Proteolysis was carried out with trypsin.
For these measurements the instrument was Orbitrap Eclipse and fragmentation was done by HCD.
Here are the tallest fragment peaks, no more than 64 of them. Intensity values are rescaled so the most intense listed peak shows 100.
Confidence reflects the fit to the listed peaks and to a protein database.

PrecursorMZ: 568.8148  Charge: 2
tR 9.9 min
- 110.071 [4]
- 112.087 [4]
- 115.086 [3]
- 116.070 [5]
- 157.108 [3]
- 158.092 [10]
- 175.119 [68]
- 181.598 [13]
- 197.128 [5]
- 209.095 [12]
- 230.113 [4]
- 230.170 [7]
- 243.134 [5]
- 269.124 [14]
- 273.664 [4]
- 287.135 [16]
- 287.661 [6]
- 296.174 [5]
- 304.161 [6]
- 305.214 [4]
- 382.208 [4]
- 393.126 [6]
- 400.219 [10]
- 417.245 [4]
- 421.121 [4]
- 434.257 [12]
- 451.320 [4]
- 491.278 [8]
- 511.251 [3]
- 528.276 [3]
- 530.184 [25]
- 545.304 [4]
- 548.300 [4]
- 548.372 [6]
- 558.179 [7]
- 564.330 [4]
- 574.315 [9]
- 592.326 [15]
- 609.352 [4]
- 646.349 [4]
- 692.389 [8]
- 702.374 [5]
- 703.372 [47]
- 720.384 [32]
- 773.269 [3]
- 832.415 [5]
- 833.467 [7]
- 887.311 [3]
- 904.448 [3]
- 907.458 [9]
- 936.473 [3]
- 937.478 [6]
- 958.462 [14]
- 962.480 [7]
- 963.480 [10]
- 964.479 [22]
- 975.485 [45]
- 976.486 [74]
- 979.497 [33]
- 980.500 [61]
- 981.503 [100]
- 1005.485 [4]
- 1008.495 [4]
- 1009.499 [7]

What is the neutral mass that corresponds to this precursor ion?
A neutral mass of 1135.615 Da follows from (m/z − 1.00728) × 2.

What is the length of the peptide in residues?
Peptide length = 7 residues.

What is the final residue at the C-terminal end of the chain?
It is arginine (R).

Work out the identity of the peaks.
175.12: y1 +R, 304.16: y2 +E, 417.25: y3 +L, 545.30: y4 +Q, 646.35: y5 +T, 703.37: y6 +G, 434.26: b1 +[+304.2071]-E, 491.28: b2 +G, 592.33: b3 +T, 720.38: b4 +Q, 833.47: b5 +L, 157.11: y1-H2O, 158.09: y1-NH3, 287.14: y2-NH3, 400.22: y3-NH3, 528.28: y4-NH3, 574.32: b3-H2O, 702.37: b4-H2O, 564.33: a3, 692.39: a4, 112.09: imm(R-NH3), 305.21: intact tag

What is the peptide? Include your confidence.
[+304.2071]-EGTQLER
Reliability: secure, 99%
Other contenders: none